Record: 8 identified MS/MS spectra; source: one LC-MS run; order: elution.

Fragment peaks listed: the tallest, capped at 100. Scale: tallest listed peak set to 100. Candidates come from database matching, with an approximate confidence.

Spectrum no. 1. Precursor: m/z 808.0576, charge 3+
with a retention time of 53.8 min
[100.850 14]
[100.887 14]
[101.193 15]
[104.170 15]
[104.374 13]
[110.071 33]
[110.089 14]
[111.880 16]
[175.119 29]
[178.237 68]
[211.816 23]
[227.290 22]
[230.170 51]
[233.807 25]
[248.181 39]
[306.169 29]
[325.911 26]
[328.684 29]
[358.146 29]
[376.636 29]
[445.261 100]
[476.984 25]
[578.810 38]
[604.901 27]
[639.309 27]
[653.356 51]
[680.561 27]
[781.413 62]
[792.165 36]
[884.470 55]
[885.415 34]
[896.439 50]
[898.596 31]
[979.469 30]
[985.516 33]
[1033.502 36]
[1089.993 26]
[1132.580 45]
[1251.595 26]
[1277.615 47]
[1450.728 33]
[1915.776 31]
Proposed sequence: [TMT6plex]-SQPNLDTC[Carbamidomethyl]PFHDQPHLMR 0.99
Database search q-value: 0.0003; Protein's organism: Felis catus
Assignments:
- immonium H, 110.071
- y1, 175.119
- cleaved tag, 230.170
- b2, 445.261
- y10++, 639.309
- y5, 653.356
- y6, 781.413
- b6, 884.470
- b13++, 885.415
- y7, 896.439
- b7, 985.516
- y8, 1033.502
- y10, 1277.615

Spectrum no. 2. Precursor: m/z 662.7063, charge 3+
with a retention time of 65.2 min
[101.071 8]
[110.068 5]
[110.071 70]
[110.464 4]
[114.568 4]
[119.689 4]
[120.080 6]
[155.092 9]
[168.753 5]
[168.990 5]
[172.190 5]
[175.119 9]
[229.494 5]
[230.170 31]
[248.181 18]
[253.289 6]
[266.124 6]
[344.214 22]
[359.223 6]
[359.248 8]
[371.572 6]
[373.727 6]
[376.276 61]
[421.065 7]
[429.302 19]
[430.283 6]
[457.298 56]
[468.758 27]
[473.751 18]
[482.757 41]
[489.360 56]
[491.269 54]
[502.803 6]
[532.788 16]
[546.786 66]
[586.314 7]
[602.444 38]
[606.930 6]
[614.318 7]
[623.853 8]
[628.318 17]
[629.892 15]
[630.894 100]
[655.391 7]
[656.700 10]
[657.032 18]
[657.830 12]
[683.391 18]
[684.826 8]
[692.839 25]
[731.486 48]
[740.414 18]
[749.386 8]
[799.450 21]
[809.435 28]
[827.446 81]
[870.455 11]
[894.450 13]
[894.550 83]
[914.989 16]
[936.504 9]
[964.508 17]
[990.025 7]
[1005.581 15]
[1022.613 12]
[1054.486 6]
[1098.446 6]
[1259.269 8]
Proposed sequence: [TMT6plex]-NIPEGSHQYELLK[TMT6plex] 0.99
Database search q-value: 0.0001; Protein's organism: Felis catus
Assignments:
- immonium Q, 101.071
- immonium H, 110.071
- cleaved tag, 230.170
- HQ internal, 266.124
- b1, 344.214
- y1-NH3, 359.248
- y1, 376.276
- a2, 429.302
- b2, 457.298
- b7-H2O++, 473.751
- b7++, 482.757
- y2, 489.360
- y6-H2O++, 502.803
- b8++, 546.786
- y3, 602.444
- y8++, 623.853
- b9++, 628.318
- precursor-H2O+++, 656.700
- precursor-NH3+++, 657.032
- b4, 683.391
- b10++, 692.839
- y4, 731.486
- b5, 740.414
- b11++, 749.386
- a6, 799.450
- b6-H2O, 809.435
- b6, 827.446
- y5, 894.550
- b7, 964.508
- y6-NH3, 1005.581
- y6, 1022.613

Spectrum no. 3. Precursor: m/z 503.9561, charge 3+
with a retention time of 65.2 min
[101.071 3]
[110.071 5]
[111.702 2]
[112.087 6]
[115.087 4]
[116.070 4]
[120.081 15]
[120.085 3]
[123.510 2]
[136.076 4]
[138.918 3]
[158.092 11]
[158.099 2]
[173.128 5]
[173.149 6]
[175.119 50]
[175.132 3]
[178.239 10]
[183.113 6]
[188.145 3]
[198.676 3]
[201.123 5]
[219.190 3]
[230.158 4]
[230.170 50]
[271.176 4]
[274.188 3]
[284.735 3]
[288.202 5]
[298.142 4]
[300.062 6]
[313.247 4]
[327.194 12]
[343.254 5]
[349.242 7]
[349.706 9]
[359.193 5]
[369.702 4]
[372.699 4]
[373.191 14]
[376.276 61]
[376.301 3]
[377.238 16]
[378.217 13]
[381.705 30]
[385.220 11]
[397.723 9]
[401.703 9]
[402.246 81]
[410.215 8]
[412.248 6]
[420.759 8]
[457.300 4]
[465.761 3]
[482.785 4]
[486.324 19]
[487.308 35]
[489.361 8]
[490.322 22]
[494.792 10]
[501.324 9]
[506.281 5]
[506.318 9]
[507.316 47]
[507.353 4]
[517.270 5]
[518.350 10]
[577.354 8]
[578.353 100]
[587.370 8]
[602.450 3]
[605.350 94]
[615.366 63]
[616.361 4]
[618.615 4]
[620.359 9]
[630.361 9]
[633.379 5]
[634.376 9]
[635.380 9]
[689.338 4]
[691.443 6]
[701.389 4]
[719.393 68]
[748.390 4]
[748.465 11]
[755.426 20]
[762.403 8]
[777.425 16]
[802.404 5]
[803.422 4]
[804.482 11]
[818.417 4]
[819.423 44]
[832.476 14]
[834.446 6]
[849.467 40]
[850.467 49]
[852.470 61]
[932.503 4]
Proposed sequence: [TMT6plex]-ITGNM[Oxidation]GLAMK[TMT6plex] 0.99
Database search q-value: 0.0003; Protein's organism: Felis catus
Assignments:
- cleaved tag, 230.170
- b1, 343.254
- GLAM internal, 373.191
- y1, 376.276
- b3, 501.324
- y2, 507.316
- y3, 578.353
- a4, 587.370
- b4, 615.366
- y4, 691.443
- y5, 748.465
- precursor++, 755.426
- b5, 762.403
- b6-NH3, 802.404
- b6, 819.423
- b7, 932.503

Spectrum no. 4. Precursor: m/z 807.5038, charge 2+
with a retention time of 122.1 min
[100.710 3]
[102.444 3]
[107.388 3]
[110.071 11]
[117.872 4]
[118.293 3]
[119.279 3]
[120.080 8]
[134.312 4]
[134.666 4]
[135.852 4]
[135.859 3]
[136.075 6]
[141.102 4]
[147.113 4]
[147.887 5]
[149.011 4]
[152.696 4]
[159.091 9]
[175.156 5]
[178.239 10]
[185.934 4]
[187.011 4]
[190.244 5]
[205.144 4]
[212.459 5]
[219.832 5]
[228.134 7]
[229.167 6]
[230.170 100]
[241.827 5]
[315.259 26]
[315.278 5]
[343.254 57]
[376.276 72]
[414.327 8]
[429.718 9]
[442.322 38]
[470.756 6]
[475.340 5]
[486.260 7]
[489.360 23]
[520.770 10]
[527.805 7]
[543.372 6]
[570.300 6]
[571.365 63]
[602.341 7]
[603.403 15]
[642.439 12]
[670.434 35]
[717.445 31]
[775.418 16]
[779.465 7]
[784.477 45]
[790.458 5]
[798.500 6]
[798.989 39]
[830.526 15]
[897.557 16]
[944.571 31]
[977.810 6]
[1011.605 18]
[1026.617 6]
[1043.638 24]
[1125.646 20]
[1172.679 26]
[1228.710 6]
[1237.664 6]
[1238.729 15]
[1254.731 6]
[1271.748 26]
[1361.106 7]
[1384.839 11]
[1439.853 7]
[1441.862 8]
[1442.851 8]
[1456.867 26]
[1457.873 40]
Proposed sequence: [TMT6plex]-LVEVNLNNIK[TMT6plex] 0.99
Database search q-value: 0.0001; Protein's organism: Felis catus
Assignments:
- NL internal, 228.134
- cleaved tag, 230.170
- a1, 315.259
- b1, 343.254
- y1, 376.276
- a2, 414.327
- b2, 442.322
- y2, 489.360
- a3, 543.372
- b3, 571.365
- y3, 603.403
- a4, 642.439
- b4, 670.434
- y4, 717.445
- b5, 784.477
- precursor-H2O++, 798.500
- precursor-NH3++, 798.989
- y5, 830.526
- b6, 897.557
- y6, 944.571
- b7, 1011.605
- y7-NH3, 1026.617
- y7, 1043.638
- b8, 1125.646
- y8, 1172.679
- b9, 1238.729
- y9-NH3, 1254.731
- y9, 1271.748

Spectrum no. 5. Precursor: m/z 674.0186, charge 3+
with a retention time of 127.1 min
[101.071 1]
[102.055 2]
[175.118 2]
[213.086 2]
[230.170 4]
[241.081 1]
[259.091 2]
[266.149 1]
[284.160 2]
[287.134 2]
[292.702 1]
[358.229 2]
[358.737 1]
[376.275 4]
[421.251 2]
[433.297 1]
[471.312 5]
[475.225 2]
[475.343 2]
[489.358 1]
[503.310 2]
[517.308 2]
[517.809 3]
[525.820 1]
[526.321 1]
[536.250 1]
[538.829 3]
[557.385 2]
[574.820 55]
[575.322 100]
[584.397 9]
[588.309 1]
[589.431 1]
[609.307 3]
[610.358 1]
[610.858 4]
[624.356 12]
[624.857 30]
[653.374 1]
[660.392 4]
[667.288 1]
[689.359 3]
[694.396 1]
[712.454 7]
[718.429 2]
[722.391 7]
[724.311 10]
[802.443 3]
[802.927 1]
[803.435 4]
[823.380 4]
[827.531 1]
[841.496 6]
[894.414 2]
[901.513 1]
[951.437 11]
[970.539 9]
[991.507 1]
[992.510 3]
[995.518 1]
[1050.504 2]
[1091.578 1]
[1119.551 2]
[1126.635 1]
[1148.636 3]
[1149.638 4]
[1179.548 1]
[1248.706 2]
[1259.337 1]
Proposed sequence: [TMT6plex]-QLLQEEVGAVGMETMR 0.99
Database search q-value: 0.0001; Protein's organism: Felis catus
Assignments:
- immonium Q, 101.071
- immonium E, 102.055
- y1, 175.118
- cleaved tag, 230.170
- b1, 358.229
- b2, 471.312
- y4, 536.250
- b3, 584.397
- y5, 667.288
- b4, 712.454
- y6, 724.311
- y7, 823.380
- b5, 841.496
- y8, 894.414
- y9, 951.437
- b6, 970.539
- y10, 1050.504
- b8, 1126.635
- y11, 1179.548

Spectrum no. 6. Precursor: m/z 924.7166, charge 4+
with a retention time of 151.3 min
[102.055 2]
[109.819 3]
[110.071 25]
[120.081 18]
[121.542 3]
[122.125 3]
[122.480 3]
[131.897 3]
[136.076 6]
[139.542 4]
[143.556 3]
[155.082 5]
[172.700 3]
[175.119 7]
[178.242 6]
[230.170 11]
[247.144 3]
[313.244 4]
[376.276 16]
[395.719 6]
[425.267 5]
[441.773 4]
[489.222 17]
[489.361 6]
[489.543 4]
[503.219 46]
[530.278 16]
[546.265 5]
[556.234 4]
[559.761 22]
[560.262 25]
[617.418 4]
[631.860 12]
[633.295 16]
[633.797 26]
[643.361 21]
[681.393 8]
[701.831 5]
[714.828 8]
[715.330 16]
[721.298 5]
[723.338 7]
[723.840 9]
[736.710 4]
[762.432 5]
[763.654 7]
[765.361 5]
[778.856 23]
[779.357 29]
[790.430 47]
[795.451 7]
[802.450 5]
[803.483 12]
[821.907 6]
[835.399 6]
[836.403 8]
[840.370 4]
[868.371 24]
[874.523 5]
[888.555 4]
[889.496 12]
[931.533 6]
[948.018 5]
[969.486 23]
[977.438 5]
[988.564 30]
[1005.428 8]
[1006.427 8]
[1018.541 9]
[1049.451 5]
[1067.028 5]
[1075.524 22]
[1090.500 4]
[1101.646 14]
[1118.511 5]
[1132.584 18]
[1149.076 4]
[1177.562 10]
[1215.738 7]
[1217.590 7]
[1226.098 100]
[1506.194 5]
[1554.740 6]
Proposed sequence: [TMT6plex]-GGADLFVENLPGFPDNIRPSSSGGYWVGMGTIR 0.90
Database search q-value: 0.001; Protein's organism: Felis catus
Assignments:
- immonium E, 102.055
- immonium F, 120.081
- immonium Y, 136.076
- y1, 175.119
- cleaved tag, 230.170
- b4, 530.278
- y12-NH3++, 633.797
- b5, 643.361
- a6, 762.432
- b6, 790.430
- b7, 889.496
- y18++, 969.486
- b8, 1018.541
- y20++, 1075.524
- b9, 1132.584
- y22++, 1177.562
- y23-NH3++, 1217.590
- y23++, 1226.098
- y15, 1554.740

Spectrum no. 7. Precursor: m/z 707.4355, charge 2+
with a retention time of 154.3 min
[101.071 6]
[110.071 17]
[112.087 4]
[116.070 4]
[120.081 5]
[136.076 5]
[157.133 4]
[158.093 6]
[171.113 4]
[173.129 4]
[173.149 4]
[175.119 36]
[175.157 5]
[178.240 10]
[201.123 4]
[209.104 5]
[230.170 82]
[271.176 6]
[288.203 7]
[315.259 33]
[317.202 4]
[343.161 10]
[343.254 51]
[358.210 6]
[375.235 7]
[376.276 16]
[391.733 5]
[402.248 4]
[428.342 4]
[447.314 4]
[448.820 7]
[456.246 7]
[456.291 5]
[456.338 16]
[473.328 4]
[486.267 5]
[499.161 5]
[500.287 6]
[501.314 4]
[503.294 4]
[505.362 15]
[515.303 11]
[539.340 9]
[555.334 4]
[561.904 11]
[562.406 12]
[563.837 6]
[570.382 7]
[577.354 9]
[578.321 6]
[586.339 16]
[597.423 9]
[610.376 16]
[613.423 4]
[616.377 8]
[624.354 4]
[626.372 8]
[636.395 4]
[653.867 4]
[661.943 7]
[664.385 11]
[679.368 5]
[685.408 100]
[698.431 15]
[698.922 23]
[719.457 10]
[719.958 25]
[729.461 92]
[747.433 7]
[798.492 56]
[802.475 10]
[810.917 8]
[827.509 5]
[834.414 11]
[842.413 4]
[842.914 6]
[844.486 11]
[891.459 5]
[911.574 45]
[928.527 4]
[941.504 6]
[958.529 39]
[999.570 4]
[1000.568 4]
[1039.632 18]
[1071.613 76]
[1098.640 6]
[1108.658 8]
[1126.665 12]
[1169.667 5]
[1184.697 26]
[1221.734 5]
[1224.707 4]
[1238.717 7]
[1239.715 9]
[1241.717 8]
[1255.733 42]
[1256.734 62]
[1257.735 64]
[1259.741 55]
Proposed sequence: [TMT6plex]-IINDLLQSLR 0.99
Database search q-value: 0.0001; Protein's organism: Felis catus
Assignments:
- immonium Q, 101.071
- immonium R-NH3, 112.087
- y1-NH3, 158.093
- SL-CO internal, 173.129
- y1, 175.119
- SL internal, 201.123
- cleaved tag, 230.170
- y2-NH3, 271.176
- y2, 288.203
- a1, 315.259
- IND internal, 343.161
- b1, 343.254
- y3-NH3, 358.210
- y3, 375.235
- a2, 428.342
- INDL internal, 456.246
- b2, 456.338
- y4-NH3, 486.267
- y4, 503.294
- b3, 570.382
- y5, 616.377
- b4, 685.408
- precursor-H2O++, 698.431
- precursor-NH3++, 698.922
- y6, 729.461
- b5, 798.492
- y7, 844.486
- b6, 911.574
- y8-NH3, 941.504
- y8, 958.529
- b7, 1039.632
- y9, 1071.613
- b8-H2O, 1108.658
- b8, 1126.665
- b9-H2O, 1221.734

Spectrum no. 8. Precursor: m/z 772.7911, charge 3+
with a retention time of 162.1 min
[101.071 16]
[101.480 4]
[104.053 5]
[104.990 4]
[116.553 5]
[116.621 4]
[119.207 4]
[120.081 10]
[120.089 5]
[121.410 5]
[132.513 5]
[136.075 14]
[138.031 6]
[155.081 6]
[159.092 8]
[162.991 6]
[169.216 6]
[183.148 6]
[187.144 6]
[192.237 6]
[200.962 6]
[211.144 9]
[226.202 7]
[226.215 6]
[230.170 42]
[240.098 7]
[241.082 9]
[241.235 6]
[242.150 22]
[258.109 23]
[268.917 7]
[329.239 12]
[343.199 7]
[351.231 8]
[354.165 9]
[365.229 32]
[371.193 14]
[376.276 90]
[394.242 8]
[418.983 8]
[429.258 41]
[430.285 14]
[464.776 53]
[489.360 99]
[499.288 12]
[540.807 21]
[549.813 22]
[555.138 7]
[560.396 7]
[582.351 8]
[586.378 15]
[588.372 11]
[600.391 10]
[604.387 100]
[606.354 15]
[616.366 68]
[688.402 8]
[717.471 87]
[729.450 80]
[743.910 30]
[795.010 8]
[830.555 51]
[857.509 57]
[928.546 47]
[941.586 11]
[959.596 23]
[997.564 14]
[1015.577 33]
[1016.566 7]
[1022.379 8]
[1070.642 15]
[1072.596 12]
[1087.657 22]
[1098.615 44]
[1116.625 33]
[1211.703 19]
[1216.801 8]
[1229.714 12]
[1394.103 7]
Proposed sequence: [TMT6plex]-VTWIQASTLQELLDLK[TMT6plex] 0.99
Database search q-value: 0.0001; Protein's organism: Felis catus
Assignments:
- immonium Q, 101.071
- immonium W, 159.092
- cleaved tag, 230.170
- QE-H2O internal, 240.098
- IQ internal, 242.150
- QE internal, 258.109
- b1, 329.239
- TLQ internal, 343.199
- LQE internal, 371.193
- y1, 376.276
- b2, 430.285
- y2, 489.360
- y3-H2O, 586.378
- a3, 588.372
- y3, 604.387
- b3, 616.366
- y4, 717.471
- b4, 729.450
- y5, 830.555
- b5, 857.509
- b6, 928.546
- y6-H2O, 941.586
- y6, 959.596
- b7-H2O, 997.564
- b7, 1015.577
- y7, 1087.657
- b8-H2O, 1098.615
- b8, 1116.625
- b9-H2O, 1211.703
- b9, 1229.714

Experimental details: The sample was obtained from Felis catus. The sample: material: kidney medulla. The protease used was trypsin. Mass spectrometer used: Orbitrap Fusion Lumos.